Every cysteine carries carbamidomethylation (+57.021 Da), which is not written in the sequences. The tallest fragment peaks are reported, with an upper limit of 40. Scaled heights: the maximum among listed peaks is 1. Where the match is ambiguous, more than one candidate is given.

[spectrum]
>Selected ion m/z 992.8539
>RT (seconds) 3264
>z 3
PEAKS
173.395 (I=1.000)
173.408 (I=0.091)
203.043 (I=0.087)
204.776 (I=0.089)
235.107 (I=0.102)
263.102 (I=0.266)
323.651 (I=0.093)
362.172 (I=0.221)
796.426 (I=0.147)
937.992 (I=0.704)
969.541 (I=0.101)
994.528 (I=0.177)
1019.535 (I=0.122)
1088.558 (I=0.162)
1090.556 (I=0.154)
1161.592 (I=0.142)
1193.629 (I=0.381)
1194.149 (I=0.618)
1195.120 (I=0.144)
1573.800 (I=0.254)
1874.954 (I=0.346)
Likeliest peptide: unidentified
Measured neutral mass: 2975.540 Da

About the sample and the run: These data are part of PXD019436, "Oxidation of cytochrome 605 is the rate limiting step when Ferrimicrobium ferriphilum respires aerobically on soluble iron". The sample derives from Ferrimicrobium acidiphilum DSM 19497. Conditions of this sample: run type: fraction series; strain: DSM 19497; material: cells; fraction: basic reverse phase fraction 06. The peptides result from digestion with trypsin. MS instrument: Orbitrap Fusion | fragmentation: HCD.